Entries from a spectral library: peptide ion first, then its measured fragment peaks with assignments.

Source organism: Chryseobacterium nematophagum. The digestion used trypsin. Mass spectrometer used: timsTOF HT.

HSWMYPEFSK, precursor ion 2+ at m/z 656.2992
298.143 6
343.162 8
374.172 5 internal PEF
381.213 10 y3
397.209 8
411.179 11 b3
440.251 5
457.277 44
539.244 10
542.216 10 b4
556.348 6
606.282 6
607.310 51 y5
647.855 11
677.287 10 a5
687.271 7 b5-H2O
704.337 20
705.281 27 b5
721.347 5
739.362 6
756.462 9
770.375 20 y6
803.403 32
825.431 6
871.487 25
901.416 10 y7
902.487 9
931.377 16 b7
966.466 11
970.566 6
1079.458 7
1087.491 20 y8
1174.524 18 y9
1201.642 4
1293.576 60
1294.703 22
1311.585 100 parent
1311.687 15
1312.730 9
1313.582 12
Estimated confidence: confident

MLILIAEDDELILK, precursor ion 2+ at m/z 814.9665
217.143 11
219.130 11
245.109 8
245.123 9
245.128 12 b2
260.195 7 y2
358.152 7
358.217 34 b3
385.204 7
412.290 8
429.202 9
471.300 78 b4
473.186 7 internal DDEL
542.328 14
542.339 11
580.320 15
584.386 7 b5
615.403 10 y5
628.248 12
646.259 8
655.421 10 b6
673.270 19
713.426 7
715.321 7
721.029 7
730.433 8 y6
786.358 23
845.467 8 y7
846.472 9 y7 isotope
872.456 7
899.441 13
974.499 53 y8
974.522 14
1045.540 100 y9
1046.570 7
1143.566 9 b10
1158.598 17
1158.624 71 y10
1271.702 19 y11
1271.721 26
Estimated confidence: confident